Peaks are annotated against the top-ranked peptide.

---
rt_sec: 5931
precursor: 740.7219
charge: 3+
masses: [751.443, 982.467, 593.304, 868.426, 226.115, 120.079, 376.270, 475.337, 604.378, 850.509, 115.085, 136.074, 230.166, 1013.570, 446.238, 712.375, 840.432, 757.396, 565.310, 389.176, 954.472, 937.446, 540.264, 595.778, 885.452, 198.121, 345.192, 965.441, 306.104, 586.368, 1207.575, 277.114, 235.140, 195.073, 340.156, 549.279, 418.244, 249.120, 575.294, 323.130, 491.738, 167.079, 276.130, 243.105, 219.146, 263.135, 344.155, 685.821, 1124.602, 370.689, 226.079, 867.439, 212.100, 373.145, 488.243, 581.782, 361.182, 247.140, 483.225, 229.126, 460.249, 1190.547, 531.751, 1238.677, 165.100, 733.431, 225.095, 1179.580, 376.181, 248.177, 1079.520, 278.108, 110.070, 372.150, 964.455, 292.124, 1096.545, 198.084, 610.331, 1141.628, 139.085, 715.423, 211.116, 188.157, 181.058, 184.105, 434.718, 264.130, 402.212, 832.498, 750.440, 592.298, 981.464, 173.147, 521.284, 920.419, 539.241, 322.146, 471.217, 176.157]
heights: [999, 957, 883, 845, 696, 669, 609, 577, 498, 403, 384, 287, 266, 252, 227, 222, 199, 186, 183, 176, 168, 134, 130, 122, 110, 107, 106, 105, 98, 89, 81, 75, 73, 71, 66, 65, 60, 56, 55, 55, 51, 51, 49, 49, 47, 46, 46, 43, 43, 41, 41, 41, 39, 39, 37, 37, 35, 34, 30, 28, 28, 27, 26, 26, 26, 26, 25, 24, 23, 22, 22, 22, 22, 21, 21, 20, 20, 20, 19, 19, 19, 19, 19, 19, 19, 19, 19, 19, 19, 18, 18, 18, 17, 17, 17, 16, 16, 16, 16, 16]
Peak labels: {"376.270": "y1 +K[TMT6plex]", "475.337": "y2 +V", "604.378": "y3 +E", "751.443": "y4 +F", "850.509": "y5 +V", "1013.570": "y6 +Y", "1141.628": "y7 +Q", "1238.677": "y8 +P", "345.192": "b1 +[TMT6plex]-D", "446.238": "b2 +T", "593.304": "b3 +F", "868.426": "b5 +FQ", "982.467": "b6 +N", "1079.520": "b7 +P", "1207.575": "b8 +Q", "586.368": "y3-H2O", "733.431": "y4-H2O", "832.498": "y5-H2O", "1124.602": "y7-NH3", "575.294": "b3-H2O", "964.455": "b6-H2O", "965.441": "b6-NH3", "1190.547": "b8-NH3", "418.244": "a2", "565.310": "a3", "840.432": "a5", "954.472": "a6", "1179.580": "a8", "184.105": "internal NP-CO", "198.121": "internal PQ-CO", "212.100": "internal NP", "219.146": "internal VF-CO", "226.115": "internal PQ", "235.140": "internal YV-CO", "243.105": "internal QN", "247.140": "internal VF", "249.120": "internal TF", "263.135": "internal YV", "264.130": "internal QY-CO", "276.130": "internal FQ", "277.114": "internal FE", "292.124": "internal QY", "340.156": "internal QNP", "376.181": "internal VFE", "389.176": "internal PQY", "488.243": "internal PQYV", "539.241": "internal YVFE", "120.079": "immonium F", "136.074": "immonium Y", "230.166": "intact tag"}
Potential peptides:
1. [TMT6plex]-DTFFQNPQYVFEVK[TMT6plex] 99%
Calculated monoisotopic mass: 2219.1669 Da; Mass error: -10.3 ppm; Bonds covered: 12 of 13; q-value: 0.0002; Observed mass: 2219.144 Da; Order taken from the database: F4-Q5

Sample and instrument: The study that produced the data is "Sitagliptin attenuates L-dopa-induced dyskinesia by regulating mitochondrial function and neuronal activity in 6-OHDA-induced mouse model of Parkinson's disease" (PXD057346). This sample is of Mus musculus origin. Experimental condition: run type: fraction series; material: striatum; mixed conditions: vehicle + L-dopa and sitagliptin + L-dopa; fraction: fraction 09. Peptides were generated by digestion with trypsin. Instrument: Orbitrap Exploris 240, HCD.